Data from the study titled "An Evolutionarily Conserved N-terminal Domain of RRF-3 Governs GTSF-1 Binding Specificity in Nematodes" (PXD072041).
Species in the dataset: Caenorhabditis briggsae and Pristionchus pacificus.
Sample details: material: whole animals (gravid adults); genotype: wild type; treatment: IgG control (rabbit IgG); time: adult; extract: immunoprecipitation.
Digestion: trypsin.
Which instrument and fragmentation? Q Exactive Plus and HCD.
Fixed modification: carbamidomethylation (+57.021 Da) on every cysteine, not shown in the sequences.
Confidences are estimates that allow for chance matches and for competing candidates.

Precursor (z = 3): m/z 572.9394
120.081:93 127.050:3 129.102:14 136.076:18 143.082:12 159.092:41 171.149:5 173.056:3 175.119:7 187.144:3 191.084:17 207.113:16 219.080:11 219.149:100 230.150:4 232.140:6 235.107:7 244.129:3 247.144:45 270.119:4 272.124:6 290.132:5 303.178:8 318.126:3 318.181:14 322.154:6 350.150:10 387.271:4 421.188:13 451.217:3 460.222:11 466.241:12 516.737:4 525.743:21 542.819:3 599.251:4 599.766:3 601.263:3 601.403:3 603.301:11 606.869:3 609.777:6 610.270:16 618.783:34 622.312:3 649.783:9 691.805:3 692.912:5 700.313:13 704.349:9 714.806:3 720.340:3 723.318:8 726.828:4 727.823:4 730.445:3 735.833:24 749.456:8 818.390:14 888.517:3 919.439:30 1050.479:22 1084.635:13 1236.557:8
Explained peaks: 175.119 -> y1 +R, 232.140 -> y2 +G, 303.178 -> y3 +A, 466.241 -> y4 +Y, 603.301 -> y5 +H, 704.349 -> y6 +T, 818.390 -> y7 +N, 919.439 -> y8 +T, 460.222 -> y8(2+), 1050.479 -> y9 +M, 525.743 -> y9(2+), 1236.557 -> y10 +W, 618.783 -> y10(2+), 700.313 -> y11(2+) +Y, 735.833 -> y12(2+) +A, 247.144 -> b2 +FV, 318.181 -> b3 +A, 451.217 -> y8-18(2+), 516.737 -> y9-18(2+), 609.777 -> y10-18(2+), 610.270 -> y10-17(2+), 691.805 -> y11-17(2+), 726.828 -> y12-18(2+), 219.149 -> a2, 207.113 -> int AY-28, 235.107 -> int AY, 290.132 -> int WM-28, 318.126 -> int WM, 322.154 -> int YW-28, 350.150 -> int YW, 421.188 -> int AYW, 120.081 -> immonium F, 136.076 -> immonium Y, 159.092 -> immonium W
Possible peptides:
1) FVAYWMTNTHYAGR (99%)
Monoisotopic mass: 1715.7878 Da | Explained intensity: 79% | Bonds covered: 12 of 13 | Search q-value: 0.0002 | From protein: Uncharacterized protein (WBGene00112493, A0A2A6CCT5) | Protein positions: 165-178 | Protein's organism: Pristionchus pacificus | Measured neutral mass: 1715.796 Da | Order not fixed by the main ion series: F1-V2